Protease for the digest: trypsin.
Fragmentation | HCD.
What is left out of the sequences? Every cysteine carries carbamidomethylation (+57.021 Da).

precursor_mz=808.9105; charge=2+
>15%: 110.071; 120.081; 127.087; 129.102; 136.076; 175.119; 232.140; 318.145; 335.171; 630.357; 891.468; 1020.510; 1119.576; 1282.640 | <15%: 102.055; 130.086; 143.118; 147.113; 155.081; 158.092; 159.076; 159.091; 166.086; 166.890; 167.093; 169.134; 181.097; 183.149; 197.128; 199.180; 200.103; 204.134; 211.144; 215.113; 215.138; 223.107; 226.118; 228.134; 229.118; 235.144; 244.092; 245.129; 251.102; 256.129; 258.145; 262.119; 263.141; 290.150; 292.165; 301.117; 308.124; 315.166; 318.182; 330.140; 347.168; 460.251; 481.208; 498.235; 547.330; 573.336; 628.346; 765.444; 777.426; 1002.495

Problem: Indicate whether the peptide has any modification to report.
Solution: Yes, the following: carbamylation on the N-terminus.

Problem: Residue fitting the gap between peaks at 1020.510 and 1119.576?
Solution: The two peaks differ by 99.066; this matches valine (V), residue mass 99.068.

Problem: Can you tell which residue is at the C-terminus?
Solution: R, that is, arginine.

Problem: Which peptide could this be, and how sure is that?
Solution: [+43.0058]-YKYVENFGLIDGR
Confidence: high, 99%

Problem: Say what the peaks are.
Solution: 175.119 = y(1) +R; 232.140 = y(2) +G; 347.168 = y(3) +D; 460.251 = y(4) +I; 573.336 = y(5) +L; 630.357 = y(6) +G; 777.426 = y(7) +F; 891.468 = y(8) +N; 1020.510 = y(9) +E; 1119.576 = y(10) +V; 1282.640 = y(11) +Y; 335.171 = b(2) +[+43.0058]-YK; 498.235 = b(3) +Y; 158.092 = y(1)-NH3; 215.113 = y(2)-NH3; 330.140 = y(3)-NH3; 1002.495 = y(9)-H2O; 318.145 = b(2)-NH3; 481.208 = b(3)-NH3; 229.118 = internal-VE; 235.144 = internal-YV-CO; 244.092 = internal-EN; 262.119 = internal-NF; 263.141 = internal-YV; 292.165 = internal-KY; 318.182 = internal-FGL; 102.055 = immonium E; 120.081 = immonium F; 136.076 = immonium Y

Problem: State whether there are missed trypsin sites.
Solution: Missed sites: 1, after K2.

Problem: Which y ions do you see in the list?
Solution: y1, y2, y3, y4, y5, y6, y7, y8, y9, y10 and y11.